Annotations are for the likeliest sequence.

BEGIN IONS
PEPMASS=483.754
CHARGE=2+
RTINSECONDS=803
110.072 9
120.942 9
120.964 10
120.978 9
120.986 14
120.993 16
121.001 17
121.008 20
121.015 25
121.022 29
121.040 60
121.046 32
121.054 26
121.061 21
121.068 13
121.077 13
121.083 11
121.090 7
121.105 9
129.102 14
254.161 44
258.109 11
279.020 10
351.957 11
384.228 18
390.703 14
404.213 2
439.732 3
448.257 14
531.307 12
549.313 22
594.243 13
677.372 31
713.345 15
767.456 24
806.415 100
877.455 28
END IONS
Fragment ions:
713.345 y7
254.161 b2
549.313 b5
677.372 b6
806.415 b7
877.455 b8
531.307 b5-18
Leading candidate: RPPPTQEAA
Estimated probability: 99%
Matched intensity: 34%; Backbone bonds with an ion: 5 of 8; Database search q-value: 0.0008; Protein: Phenylalanine--tRNA ligase alpha subunit (FARSA, Q9Y285); Protein positions: 500-508; Measured neutral mass: 965.493 Da

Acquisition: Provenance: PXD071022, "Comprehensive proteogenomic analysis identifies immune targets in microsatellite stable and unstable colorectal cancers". The material is from Homo sapiens. Experimental condition: material: primary tumor tissue (colon); clinical group: mucinous adenocarcinoma; extract: HLA class I peptides (W6/32 immunoprecipitation). The peptides went into the measurement without being digested by a protease. Instrument used: Orbitrap Ascend.